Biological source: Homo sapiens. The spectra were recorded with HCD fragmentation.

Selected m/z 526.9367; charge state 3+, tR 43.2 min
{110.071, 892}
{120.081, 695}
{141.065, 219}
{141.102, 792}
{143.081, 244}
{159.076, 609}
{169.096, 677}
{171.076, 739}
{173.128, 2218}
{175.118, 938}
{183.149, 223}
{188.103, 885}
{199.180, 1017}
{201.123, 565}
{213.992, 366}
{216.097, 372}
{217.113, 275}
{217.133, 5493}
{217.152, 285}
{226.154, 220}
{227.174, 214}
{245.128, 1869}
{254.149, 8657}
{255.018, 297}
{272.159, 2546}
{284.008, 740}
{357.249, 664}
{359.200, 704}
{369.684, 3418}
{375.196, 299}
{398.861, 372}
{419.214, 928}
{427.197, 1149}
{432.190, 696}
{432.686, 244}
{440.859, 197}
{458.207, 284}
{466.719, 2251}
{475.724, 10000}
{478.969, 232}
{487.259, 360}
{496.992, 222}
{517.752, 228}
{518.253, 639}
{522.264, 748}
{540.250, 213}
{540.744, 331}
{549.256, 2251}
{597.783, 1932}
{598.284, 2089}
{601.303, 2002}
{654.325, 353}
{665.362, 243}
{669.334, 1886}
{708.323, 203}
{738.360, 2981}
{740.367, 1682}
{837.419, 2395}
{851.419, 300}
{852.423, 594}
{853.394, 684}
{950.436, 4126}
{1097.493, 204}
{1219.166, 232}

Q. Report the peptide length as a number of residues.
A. A total of 14 residues.

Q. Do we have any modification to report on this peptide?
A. No, nothing to report.

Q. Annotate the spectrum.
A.
  175.12 y1+
  359.20 y3+
  487.26 y4+
  601.30 y5+
  738.36 y6+
  369.68 y6++
  853.39 y7+
  427.20 y7++
  950.44 y8+
  475.72 y8++
  549.26 y9++
  597.78 y10++
  159.08 b2+
  272.16 b3+
  654.33 b12++
  466.72 y8-H2O++
  540.25 y9-H2O++
  540.74 y9-NH3++
  141.07 b2-H2O+
  254.15 b3-H2O+
  173.13 int. SI-CO
  188.10 int. QS-CO
  199.18 int. II-CO
  201.12 int. SI
  216.10 int. QS
  217.13 int. PF-CO
  227.17 int. II
  245.13 int. PF
  110.07 immonium H
  120.08 immonium F
  598.28 y10++ isotope

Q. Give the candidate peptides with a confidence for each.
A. ASIIPFPDHNQSPR - 99%

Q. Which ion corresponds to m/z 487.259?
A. At m/z 487.259: y4+, corresponding to the last 4 residues (QSPR), charge 1+.

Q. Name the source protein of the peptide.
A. DNA-directed RNA polymerase II subunit RPB2 (POLR2B, P30876), residues 708 to 721.

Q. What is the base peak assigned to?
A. m/z 475.724 corresponds to y8++, i.e. the last 8 residues (PDHNQSPR), charge 2+.

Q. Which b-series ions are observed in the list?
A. b2, b3 and b12.